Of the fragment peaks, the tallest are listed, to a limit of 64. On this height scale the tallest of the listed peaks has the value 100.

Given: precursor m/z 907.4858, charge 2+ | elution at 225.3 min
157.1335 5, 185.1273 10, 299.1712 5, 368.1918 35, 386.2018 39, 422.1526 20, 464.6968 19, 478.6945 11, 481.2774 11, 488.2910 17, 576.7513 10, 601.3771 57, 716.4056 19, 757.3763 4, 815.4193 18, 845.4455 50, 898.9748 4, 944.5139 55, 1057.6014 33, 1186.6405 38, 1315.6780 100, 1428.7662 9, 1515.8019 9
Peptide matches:
  ALNSIEELVEDIRQGK | 99%
Formula: C77H132N22O28
Theoretical neutral mass: 1812.9581 Da
Precursor mass error: -0.6 ppm
Residues the ladder does not order: A1-L2, R13-K16
Ion assignments:
157.1335 5 = a2, 185.1273 10 = b2, 299.1712 5 = b3, 368.1918 35 = b4-H2O, 386.2018 39 = b4, 422.1526 20 = none, 464.6968 19 = none, 478.6945 11 = none, 481.2774 11 = b5-H2O, 488.2910 17 = y4, 576.7513 10 = none, 601.3771 57 = y5, 716.4056 19 = y6, 757.3763 4 = b7, 815.4193 18 = y14 2+, 845.4455 50 = y7, 898.9748 4 = precursor-NH3 2+, 944.5139 55 = y8, 1057.6014 33 = y9, 1186.6405 38 = y10, 1315.6780 100 = y11, 1428.7662 9 = y12, 1515.8019 9 = y13

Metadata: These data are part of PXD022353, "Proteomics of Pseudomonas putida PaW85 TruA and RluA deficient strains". Species of origin: Pseudomonas putida KT2440. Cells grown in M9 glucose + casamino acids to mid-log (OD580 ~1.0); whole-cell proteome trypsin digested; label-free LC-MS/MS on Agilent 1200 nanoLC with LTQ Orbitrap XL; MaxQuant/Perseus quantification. The sample: strain: PaW85 (KT2440 isogenic); material: whole cells; genotype: rluA deletion; medium: M9 glucose + casamino acids; time: mid-log phase. Enzymatic digestion was performed using trypsin. Measurements were performed with LTQ Orbitrap XL as the instrument.